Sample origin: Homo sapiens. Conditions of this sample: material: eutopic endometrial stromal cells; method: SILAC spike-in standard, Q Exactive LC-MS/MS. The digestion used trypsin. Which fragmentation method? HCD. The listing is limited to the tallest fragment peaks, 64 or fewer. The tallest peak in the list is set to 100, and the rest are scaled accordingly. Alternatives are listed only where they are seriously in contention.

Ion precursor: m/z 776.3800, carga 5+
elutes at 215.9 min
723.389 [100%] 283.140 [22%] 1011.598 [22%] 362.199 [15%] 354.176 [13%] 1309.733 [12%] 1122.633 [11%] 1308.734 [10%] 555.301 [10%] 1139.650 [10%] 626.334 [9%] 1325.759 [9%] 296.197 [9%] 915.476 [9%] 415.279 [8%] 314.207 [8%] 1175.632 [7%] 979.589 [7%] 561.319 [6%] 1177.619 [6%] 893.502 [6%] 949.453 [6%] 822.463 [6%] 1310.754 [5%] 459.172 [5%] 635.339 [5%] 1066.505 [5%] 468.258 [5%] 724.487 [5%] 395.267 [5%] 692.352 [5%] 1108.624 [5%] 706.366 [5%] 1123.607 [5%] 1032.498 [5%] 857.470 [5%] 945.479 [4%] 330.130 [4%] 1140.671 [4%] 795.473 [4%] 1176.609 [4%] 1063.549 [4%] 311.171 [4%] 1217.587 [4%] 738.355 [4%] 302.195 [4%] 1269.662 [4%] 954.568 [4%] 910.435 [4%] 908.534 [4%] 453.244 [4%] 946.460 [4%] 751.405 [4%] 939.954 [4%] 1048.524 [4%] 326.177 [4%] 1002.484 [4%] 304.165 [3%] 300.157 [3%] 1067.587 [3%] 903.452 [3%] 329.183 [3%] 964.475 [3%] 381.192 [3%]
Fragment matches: 283.14: internal-QPG, 300.16: internal-LDA, 330.13: b3, 354.18: internal-PGQA, 362.20: y7++, 453.24: internal-PGQAV, 459.17: b4, 555.30: y5, 626.33: y6, 706.37: y7-NH3, 723.39: y7, 822.46: y8, 893.50: y9, 1175.63: y12
Peptide matches: {"AEEELDAEVLEVFHPTHEWQALQPGQAVPAGSHVR picked at isotope +1": "20%", "AEEELDAEVLEVFHPTHEWQALQ(+0.98)PGQAVPAGSHVR": "15%", "AEEELDAEVLEVFHPTHEWQ(+0.98)ALQPGQAVPAGSHVR": "15%", "AEEELDAEVLEVFHPTHEWQALQPGQ(+0.98)AVPAGSHVR": "10%", "another sequence or form": "40%"}
Precursor neutral mass: 3876.864 Da (M+1 peak)